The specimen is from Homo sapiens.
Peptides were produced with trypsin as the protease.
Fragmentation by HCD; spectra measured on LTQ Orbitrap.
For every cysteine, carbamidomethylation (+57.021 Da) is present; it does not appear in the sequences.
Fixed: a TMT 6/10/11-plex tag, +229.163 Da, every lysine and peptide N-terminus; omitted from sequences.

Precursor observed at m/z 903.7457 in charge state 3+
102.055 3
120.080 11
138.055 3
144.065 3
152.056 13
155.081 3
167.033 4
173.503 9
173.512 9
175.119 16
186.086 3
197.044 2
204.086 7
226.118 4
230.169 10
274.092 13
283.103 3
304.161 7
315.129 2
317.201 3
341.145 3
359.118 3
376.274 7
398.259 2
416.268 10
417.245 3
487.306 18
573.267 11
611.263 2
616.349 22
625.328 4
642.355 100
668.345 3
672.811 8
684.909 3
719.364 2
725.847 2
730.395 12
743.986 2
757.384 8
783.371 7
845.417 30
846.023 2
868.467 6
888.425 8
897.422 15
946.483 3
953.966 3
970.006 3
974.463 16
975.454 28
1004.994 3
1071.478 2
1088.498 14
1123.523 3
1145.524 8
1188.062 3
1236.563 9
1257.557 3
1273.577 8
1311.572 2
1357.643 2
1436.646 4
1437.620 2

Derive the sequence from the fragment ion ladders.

Precursor m/z = 903.7457, charge = 3+, neutral mass = 2708.215 Da.

With water plus a proton (19.018) as the starting point, the y ladder from the C-terminus reads:
y1 175.119: +156.101 = R
y2 304.161: +129.042 = E
y3 417.245: +113.084 = L/I
y5 642.355: +225.110 = a mass that would fit P + Q
y6 757.384: +115.029 = D
y7 888.425: +131.041 = M
y8 975.454: +87.029 = S
y10 1236.563: +261.109 = a mass that would fit F + N
y12 1436.646: +200.083 = a mass that would fit A + E
The whole peptide (MH+) lies 1272.58 above the last y ion, matching a gap, left open

b ions in order from the N-terminus, measured from a proton (1.007):
b1 317.201: +316.194 = S with the terminal +229.16
b2 416.268: +99.067 = V
b3 487.306: +71.038 = A
b4 616.349: +129.043 = E
b5 730.395: +114.046 = N
b6 845.417: +115.022 = D
b7 974.463: +129.046 = E
b8 1088.498: +114.035 = N
b9 1145.524: +57.026 = G
b10 1273.577: +128.053 = Q

Putting the steps together: SVAENDENGQ[gap 200.083][gap 261.109]SMD[gap 225.110]LER. This is not a full sequence. Any L could be I.

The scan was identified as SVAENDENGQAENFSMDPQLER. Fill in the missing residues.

200.083 Da is AE, whose residues add up to 200.080.
261.109 Da is NF, whose residues add up to 261.111.
225.110 Da is PQ, whose residues add up to 225.111.
Whole peptide: calculated 2708.219 Da, measured 2708.215.

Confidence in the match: 99%
Fragment assignments: {"Imm-E": 102.055, "Imm-F": 120.080, "y1": 175.119, "int. GQ": 186.086, "int. PQ": 226.118, "whole tag": 230.169, "y2": 304.161, "int. AEN": 315.129, "b1": 317.201, "int. DPQ": 341.145, "int. END": 359.118, "b2-H2O": 398.259, "b2": 416.268, "y3": 417.245, "b3": 487.306, "b4": 616.349, "y5-NH3": 625.328, "y5": 642.355, "b5": 730.395, "y6": 757.384, "b6": 845.417, "y7": 888.425, "b7": 974.463, "y8": 975.454, "b8-NH3": 1071.478, "b8": 1088.498, "b9": 1145.524, "y10": 1236.563, "b10": 1273.577, "y12": 1436.646}